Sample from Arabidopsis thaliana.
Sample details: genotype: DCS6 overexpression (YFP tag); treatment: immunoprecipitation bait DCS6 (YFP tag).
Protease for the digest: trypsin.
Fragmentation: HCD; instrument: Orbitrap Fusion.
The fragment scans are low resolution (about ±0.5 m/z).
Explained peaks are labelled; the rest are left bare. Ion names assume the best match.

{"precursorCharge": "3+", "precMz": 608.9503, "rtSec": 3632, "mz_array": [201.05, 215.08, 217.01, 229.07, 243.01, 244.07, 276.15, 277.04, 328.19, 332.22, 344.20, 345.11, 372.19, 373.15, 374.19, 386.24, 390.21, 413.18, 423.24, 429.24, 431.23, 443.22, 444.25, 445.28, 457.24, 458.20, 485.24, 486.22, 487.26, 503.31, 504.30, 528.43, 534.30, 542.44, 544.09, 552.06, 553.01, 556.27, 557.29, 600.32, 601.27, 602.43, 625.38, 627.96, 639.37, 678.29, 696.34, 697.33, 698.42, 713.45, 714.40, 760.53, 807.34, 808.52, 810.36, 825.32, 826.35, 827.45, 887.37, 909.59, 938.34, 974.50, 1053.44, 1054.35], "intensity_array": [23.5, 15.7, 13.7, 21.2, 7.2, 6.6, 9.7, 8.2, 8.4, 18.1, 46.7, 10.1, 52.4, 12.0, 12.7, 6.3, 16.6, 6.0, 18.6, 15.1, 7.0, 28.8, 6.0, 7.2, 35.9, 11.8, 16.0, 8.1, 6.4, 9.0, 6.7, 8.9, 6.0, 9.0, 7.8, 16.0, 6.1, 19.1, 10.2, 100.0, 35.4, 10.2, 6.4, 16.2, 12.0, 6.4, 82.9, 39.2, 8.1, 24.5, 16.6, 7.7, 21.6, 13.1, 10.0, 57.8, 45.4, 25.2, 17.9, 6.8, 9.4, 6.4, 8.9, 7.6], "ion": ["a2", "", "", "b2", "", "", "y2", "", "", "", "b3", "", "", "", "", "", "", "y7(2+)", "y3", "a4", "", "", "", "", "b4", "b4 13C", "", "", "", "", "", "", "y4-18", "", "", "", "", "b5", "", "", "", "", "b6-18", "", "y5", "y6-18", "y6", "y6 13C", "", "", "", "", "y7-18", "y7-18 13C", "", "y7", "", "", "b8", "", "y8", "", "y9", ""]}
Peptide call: IDDLVSEDLEGSEFEK
Confidence: 0.99
Molecular formula: C78H121N17O33
Mass error: -1.2 ppm
Backbone bonds with an ion: 11 of 15
Residues whose order the peaks leave open: I1-D2, S6-E7, S12-E13, E15-K16